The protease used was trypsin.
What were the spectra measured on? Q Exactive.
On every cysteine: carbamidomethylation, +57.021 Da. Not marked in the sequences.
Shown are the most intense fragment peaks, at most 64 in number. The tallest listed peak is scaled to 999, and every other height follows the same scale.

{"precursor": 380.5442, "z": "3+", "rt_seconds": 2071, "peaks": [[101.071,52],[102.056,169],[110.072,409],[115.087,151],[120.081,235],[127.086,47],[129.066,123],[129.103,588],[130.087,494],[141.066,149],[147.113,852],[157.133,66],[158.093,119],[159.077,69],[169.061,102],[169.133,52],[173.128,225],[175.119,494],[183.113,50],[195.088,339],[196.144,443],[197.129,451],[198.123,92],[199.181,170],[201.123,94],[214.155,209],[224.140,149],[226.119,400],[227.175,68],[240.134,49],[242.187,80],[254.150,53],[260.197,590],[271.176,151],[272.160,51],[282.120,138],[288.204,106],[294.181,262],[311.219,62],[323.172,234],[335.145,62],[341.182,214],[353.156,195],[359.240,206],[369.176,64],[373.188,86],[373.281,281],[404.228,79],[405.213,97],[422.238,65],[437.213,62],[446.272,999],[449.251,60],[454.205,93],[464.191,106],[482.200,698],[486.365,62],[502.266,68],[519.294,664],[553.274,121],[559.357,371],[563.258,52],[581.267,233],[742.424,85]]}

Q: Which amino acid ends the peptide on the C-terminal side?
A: R = arginine.

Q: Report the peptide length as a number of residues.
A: Number of residues: 11.

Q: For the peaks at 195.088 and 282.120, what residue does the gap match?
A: Gap of 87.032 observed, consistent with residue mass 87.032 for serine (S).

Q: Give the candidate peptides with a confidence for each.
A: HGSAEVLSAIR
Chance of being right: 0.85
Other possibilities: HGGTEVLSAIR [0.10]
Different peptides fit this precursor.

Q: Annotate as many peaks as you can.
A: 102.06 [imm. E] | 110.07 [imm. H] | 158.09 [y1-NH3] | 175.12 [y1] | 195.09 [b2] | 254.15 [internal-LSA-H2O] | 271.18 [y2-NH3] | 272.16 [internal-LSA] | 282.12 [b3] | 288.20 [y2] | 335.15 [b4-H2O] | 353.16 [b4] | 359.24 [y3] | 446.27 [y4] | 454.21 [a5] | 464.19 [b5-H2O] | 482.20 [b5] | 553.27 [a6] | 559.36 [y5] | 563.26 [b6-H2O] | 581.27 [b6]

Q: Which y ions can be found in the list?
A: y1, y2, y3, y4 and y5.

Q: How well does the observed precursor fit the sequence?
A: Theory gives m/z 380.5438; the error is then +1.1 ppm.

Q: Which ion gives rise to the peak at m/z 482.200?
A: The peak at m/z 482.200 comes from b5, that is, the first 5 residues (HGSAE), charge 1+.